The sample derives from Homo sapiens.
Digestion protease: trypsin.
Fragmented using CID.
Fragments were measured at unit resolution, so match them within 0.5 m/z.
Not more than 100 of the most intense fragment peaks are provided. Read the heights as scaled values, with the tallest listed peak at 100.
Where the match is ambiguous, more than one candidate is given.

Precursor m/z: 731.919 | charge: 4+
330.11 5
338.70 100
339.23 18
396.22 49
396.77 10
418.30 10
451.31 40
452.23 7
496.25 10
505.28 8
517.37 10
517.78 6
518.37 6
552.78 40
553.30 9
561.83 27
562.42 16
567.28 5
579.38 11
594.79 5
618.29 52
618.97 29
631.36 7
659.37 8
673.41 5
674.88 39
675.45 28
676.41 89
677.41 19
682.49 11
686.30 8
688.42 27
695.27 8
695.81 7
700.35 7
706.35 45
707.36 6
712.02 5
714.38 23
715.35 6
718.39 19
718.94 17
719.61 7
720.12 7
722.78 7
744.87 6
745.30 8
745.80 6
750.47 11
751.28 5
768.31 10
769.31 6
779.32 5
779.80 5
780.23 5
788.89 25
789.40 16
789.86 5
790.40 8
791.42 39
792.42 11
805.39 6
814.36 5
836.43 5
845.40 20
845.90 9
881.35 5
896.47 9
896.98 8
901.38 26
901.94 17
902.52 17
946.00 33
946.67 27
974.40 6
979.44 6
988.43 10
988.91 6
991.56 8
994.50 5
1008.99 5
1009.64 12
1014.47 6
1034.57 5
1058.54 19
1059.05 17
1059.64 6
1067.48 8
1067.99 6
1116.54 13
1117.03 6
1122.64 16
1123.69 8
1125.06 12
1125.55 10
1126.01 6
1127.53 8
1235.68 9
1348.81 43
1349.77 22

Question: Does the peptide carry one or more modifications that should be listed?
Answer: Yes. Modification entry: a TMTpro tag on the N-terminus and a TMTpro tag on K21.

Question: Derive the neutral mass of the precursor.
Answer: Computed: 2923.647 Da. Method: (m/z − 1.00728) × 4.

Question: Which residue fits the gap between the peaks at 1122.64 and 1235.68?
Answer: Here the gap is 113.04, a match for leucine or isoleucine (L/I) with its residue mass of 113.08.

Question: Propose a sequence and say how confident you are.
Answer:
- [TMTpro]-IFTLETILISNNQVGSVDPQK[TMTpro], probability 99%

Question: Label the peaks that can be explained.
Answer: 451.31 y1+ | 579.38 y2+ | 676.41 y3+ | 338.70 y3++ | 791.42 y4+ | 396.22 y4++ | 1034.57 y7+ | 688.42 y10++ | 745.30 y11++ | 788.89 y12++ | 845.40 y13++ | 901.94 y14++ | 418.30 b1+ | 1122.64 b7+ | 1235.68 b8+ | 1348.81 b9+ | 674.88 b9++ | 718.39 b10++ | 896.47 b13++ | 946.00 b14++ | 1067.48 b17++ | 1125.06 b18++ | 659.37 y3-NH3+ | 991.56 b6-H2O+ | 1058.54 b17-H2O++ | 452.23 y1+ iso1 | 677.41 y3+ iso1 | 792.42 y4+ iso1 | 1123.69 b7+ iso1 | 1349.77 b9+ iso1